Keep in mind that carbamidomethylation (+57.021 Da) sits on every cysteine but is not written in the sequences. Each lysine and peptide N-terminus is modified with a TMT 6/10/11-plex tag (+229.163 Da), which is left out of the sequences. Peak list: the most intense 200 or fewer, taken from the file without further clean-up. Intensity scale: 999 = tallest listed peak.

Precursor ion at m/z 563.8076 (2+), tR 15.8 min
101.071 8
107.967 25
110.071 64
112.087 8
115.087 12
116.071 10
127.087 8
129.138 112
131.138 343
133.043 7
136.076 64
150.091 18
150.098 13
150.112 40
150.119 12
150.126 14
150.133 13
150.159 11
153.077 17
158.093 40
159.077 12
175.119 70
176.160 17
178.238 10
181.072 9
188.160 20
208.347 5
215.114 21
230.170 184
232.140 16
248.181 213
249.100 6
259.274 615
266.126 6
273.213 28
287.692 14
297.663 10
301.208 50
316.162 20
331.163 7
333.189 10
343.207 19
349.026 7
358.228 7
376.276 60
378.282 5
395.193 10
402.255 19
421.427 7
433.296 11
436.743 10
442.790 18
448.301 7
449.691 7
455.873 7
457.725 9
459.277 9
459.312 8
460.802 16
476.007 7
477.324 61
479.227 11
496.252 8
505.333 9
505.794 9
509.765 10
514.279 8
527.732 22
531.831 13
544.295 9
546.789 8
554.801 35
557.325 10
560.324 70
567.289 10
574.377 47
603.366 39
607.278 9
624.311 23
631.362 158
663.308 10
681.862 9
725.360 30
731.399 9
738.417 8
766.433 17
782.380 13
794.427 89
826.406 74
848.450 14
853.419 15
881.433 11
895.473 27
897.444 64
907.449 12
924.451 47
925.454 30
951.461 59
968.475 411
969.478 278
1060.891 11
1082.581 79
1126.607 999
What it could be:
1) ATTGAYTGR: 0.99
Measured neutral mass: 1125.601 Da
Fragment annotation: R-NH3 immonium at 112.087, reporter ion at 129.138, reporter ion at 131.138, Y immonium at 136.076, y1-NH3 at 158.093, y1 at 175.119, y2-NH3 at 215.114, cleaved tag at 230.170, y2 at 232.140, a1 at 273.213, b1 at 301.208, y3-NH3 at 316.162, y3 at 333.189, b2 at 402.255, y4-NH3 at 479.227, y4 at 496.252, precursor-H2O++ at 554.801, b4 at 560.324, y5 at 567.289, a5 at 603.366, y6-NH3 at 607.278, y6 at 624.311, b5 at 631.362, y7 at 725.360, a6 at 766.433, b6 at 794.427, y8 at 826.406, b7 at 895.473, precursor at 1126.607

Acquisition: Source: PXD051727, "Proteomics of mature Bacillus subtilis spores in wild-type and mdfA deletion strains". Species: Bacillus subtilis PY79. The sample: strain: PY79; material: mature spores; extract: high pH reversed-phase peptide fraction; fraction: 5. Proteins were proteolysed with trypsin. Instrument | Orbitrap Fusion.